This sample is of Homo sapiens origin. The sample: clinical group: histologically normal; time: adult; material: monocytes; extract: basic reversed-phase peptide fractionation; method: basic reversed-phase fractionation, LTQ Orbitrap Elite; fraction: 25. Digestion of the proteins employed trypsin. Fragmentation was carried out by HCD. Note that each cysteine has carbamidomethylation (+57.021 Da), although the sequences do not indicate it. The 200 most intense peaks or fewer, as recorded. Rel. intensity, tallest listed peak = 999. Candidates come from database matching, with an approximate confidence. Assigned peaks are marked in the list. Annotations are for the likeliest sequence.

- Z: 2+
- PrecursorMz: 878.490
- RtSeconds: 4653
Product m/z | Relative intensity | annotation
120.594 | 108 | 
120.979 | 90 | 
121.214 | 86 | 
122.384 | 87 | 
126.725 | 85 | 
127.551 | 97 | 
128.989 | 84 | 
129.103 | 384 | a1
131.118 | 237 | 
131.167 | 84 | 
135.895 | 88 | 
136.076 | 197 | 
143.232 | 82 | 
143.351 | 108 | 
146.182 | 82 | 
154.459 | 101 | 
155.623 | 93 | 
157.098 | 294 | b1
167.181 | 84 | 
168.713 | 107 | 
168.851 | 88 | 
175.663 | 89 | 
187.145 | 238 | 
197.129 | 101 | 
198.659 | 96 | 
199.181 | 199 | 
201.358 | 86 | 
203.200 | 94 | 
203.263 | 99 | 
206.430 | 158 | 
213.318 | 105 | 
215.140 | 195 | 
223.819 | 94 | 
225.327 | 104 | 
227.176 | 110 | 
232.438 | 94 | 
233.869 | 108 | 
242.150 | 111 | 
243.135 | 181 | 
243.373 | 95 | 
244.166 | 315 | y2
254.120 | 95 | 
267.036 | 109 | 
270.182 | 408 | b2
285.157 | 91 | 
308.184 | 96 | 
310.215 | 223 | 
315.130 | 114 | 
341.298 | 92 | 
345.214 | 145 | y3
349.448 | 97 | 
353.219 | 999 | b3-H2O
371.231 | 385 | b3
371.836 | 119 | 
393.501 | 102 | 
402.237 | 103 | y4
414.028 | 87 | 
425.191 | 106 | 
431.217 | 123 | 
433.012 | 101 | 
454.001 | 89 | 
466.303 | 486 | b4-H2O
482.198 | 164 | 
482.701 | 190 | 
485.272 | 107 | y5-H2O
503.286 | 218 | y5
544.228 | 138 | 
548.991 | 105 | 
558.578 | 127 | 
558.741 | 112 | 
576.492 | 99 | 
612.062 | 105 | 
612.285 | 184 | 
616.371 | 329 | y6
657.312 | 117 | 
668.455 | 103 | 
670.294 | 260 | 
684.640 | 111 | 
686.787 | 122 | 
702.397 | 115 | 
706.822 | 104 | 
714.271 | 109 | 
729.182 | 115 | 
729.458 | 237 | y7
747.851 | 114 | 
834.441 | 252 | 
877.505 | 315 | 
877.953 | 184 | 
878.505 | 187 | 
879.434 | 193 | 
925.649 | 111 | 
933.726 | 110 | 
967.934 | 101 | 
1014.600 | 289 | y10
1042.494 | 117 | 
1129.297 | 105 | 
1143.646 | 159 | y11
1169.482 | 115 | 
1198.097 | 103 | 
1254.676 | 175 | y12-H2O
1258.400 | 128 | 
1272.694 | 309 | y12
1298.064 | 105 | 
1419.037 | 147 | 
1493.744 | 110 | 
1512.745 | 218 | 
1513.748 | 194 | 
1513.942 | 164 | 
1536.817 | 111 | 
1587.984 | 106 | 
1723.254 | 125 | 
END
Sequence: (+43.01)-IITLEEGDIILTGTPK
P(correct): 99%
PTMs: carbamylation on the N-terminus
Formula: C78H134N18O27
Monoisotopic mass: 1754.9666 Da
Intensity explained: 31%
Bonds covered: 12 of 15
From protein: Oxaloacetate tautomerase FAHD1, mitochondrial (FAHD1, Q6P587)
Observed mass: 1754.965 Da
Residues the ladder does not order: G7-I9, P15-K16